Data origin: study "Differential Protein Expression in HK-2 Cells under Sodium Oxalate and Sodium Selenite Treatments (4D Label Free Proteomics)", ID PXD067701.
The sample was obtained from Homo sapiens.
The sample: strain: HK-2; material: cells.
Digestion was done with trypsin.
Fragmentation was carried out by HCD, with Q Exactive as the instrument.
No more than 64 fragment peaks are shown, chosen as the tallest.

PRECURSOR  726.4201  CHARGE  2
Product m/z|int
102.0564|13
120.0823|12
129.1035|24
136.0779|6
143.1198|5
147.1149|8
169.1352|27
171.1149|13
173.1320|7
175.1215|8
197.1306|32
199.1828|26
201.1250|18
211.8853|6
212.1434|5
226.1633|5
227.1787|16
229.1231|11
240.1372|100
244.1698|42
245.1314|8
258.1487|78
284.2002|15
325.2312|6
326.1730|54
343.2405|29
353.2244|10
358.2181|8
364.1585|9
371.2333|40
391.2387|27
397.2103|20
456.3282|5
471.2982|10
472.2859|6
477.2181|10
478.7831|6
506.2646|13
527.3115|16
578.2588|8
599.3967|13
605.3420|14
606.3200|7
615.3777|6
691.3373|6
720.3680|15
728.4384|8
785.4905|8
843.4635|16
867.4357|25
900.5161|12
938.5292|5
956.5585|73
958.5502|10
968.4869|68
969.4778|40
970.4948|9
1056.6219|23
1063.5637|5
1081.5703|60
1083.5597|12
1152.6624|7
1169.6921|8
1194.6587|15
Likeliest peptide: AVSLTHLDLRGNR
Chance of being right: 98%
Modifications: none
Formula: C61H106N22O19
Theoretical neutral mass: 1450.8005 Da
Error: +17.3 ppm
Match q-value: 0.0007
Organism: Homo sapiens
Neutral mass: 1450.826 Da
Residues whose order the peaks leave open: A1-V2, H6-D8, L9-N12
Matched peaks:
143.1198 → a2
171.1149 → b2
175.1215 → y1
240.1372 → b3-H2O
258.1487 → b3
343.2405 → a4
353.2244 → b4-H2O
371.2333 → b4
472.2859 → b5
615.3777 → y5
Probable co-eluting peptide: GSLIITFDVDFPK (2+, m/z 726.40): y1 147.1149, y2 244.1698, y3 391.2387, y4 506.2646, y6 720.3680, y7 867.4357, y8 968.4869, y9 1081.5703, y10 1194.6587